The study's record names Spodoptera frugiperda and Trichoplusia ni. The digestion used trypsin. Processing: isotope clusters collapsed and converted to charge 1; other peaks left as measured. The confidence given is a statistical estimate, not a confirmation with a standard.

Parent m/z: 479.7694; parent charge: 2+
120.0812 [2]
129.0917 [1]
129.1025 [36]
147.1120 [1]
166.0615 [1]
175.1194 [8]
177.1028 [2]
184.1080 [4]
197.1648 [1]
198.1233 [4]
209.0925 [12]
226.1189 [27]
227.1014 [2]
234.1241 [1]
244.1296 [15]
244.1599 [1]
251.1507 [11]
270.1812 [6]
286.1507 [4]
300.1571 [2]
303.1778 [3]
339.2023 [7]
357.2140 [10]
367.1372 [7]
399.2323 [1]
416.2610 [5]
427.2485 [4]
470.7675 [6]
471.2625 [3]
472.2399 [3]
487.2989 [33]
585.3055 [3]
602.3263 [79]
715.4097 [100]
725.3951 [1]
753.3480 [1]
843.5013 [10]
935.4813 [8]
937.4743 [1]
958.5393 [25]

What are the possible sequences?
DKLDALQR - secure, 99%

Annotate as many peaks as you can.
175.1194 = y1; 226.1189 = b2-18; 227.1014 = b2-17; 244.1296 = b2; 286.1507 = y2-17; 300.1571 = internal-LDA; 303.1778 = y2; 339.2023 = b3-18; 357.2140 = b3; 399.2323 = y3-17; 416.2610 = y3; 470.7675 = precursor-18^2+; 472.2399 = b4; 487.2989 = y4; 585.3055 = y5-17; 602.3263 = y5; 715.4097 = y6; 843.5013 = y7

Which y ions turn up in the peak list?
y1, y2, y3, y4, y5, y6 and y7.

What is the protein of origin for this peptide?
Uncharacterized protein LOC118277469 isoform X1 (LOC118277469, A0A9R0EX24, Spodoptera frugiperda), residues 7293 to 7300 (not unique: other genes encoding it, 2).

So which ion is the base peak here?
The peak at m/z 715.4097 comes from y6, that is, the last 6 residues (LDALQR), charge 1+.

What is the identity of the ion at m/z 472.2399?
m/z 472.2399: b4, the first 4 residues (DKLD), charge 1+.